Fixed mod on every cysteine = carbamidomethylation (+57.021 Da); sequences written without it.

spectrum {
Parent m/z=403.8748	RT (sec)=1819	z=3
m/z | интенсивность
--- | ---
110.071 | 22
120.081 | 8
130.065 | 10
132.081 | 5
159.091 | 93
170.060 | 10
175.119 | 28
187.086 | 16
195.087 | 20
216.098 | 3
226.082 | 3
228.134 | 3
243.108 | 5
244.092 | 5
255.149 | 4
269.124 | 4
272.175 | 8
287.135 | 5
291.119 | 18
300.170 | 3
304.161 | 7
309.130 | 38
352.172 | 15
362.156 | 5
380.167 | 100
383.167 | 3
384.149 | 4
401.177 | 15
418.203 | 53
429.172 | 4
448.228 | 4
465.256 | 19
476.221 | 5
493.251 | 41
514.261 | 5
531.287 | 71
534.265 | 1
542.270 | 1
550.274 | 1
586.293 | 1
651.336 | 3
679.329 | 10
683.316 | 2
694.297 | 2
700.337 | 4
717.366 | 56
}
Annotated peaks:
- y_1+, 175.119
- y_2+, 304.161
- y_3+, 418.203
- y_4+, 531.287
- y_5+, 717.366
- b_2+, 195.087
- b_3+, 309.130
- b_4+, 380.167
- b_5+, 493.251
- b_6+, 679.329
- y_2-NH3+, 287.135
- y_3-NH3+, 401.177
- y_4-NH3+, 514.261
- y_5-NH3+, 700.337
- b_3-H2O+, 291.119
- b_4-H2O+, 362.156
- b_5-NH3+, 476.221
- a_4+, 352.172
- a_5+, 465.256
- a_6+, 651.336
- int. NE-CO, 216.098
- int. NE-H2O, 226.082
- int. LN, 228.134
- int. GNA, 243.108
- int. NE, 244.092
- int. LW-CO, 272.175
- int. LW, 300.170
- imm H, 110.071
- imm W, 159.091
Suggested sequence: HGNALWLNER [99%]
Mods: none; Formula: C53H80N18O15; Calculated mass: 1208.6051 Da; Precursor mass error: -2.0 ppm; Intensity explained: 89%; Backbone bonds with an ion: 8 of 9; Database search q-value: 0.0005; Source protein: Propionyl-CoA carboxylase alpha chain, mitochondrial (PCCA, P05165); Residues: 279-288; Organism: Homo sapiens; Stretches of unproven order: H1-G2

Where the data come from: This sample is of Homo sapiens origin. The study develops BLOCK-ID, a proximity-biotinylation proteomic method to identify proteins at stressed replication forks, and uses BioID of TRIM24 to study its role in ALT telomere maintenance in human cells. Biotinylated proteins are captured on streptavidin beads and identified by LC-MS/MS. Biotin labelling overnight in living cells, lysis, streptavidin bead pull-down, on-bead trypsin digestion, C18 cleanup; nanoLC on 50 cm PepMap C18 over 95 min, Orbitrap Fusion Lumos, data-dependent HCD. The sample: material: cells; extract: streptavidin pull-down of biotinylated proteins. Peptides were generated by digestion with trypsin. The spectra come from Orbitrap Fusion Lumos, and fragmentation was by HCD.